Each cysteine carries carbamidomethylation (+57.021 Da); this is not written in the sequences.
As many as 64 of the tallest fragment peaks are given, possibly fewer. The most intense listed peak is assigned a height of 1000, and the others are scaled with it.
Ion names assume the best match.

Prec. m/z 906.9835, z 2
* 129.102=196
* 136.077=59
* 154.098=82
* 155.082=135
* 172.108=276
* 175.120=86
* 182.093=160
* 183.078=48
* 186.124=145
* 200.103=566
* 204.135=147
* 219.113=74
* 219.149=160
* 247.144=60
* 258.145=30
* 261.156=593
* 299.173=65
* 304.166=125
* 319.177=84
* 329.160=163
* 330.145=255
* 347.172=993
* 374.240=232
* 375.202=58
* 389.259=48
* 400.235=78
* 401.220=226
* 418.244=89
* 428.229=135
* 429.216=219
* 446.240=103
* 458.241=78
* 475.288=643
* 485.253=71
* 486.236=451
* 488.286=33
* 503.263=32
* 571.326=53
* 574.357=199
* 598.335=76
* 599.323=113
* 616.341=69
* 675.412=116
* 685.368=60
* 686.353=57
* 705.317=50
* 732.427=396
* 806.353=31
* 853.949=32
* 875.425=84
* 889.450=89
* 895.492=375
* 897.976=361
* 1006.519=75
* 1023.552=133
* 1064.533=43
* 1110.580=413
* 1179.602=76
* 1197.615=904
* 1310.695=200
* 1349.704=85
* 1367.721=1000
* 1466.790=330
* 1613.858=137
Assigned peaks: 175.120: y_1, 347.172: y_3, 616.341: y_5, 503.263: b_4, 1110.580: b_10, 1197.615: b_11, 1310.695: b_12, 1466.790: b_13, 329.160: y_3-H2O, 330.145: y_3-NH3, 598.335: y_5-H2O, 599.323: y_5-NH3, 685.368: y_6-H2O, 686.353: y_6-NH3, 485.253: b_4-H2O, 486.236: b_4-NH3, 1179.602: b_11-H2O, 897.976: precursor-H2O(2+)
Peptide: M[Oxidation]IKNGTQHIASLRDGR (prob. 0.90)
Mods: oxidation on M1; Molecular formula: C74H129N27O24S; Error: +5.5 ppm; Intensity explained: 38%; Observed mass: 1811.952 Da; Order not fixed by the main ion series: M1-N4, G5-A10, D14-G15

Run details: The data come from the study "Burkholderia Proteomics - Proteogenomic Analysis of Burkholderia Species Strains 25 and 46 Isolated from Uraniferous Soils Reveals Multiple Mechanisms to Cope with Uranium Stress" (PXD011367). The sample under study is from Burkholderia sp. H5.7(2011). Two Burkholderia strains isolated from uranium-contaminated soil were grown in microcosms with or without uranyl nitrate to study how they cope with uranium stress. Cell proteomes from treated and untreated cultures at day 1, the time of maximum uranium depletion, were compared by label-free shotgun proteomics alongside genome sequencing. The sample: strain: SRS-46; genome: SAMN08567954; material: cells; treatment: untreated (no uranium); dose: 0 µM uranium; time: 1 day; medium: 4 M medium with 0.04% yeast extract. The proteins had been digested by trypsin. Spectra from Q Exactive.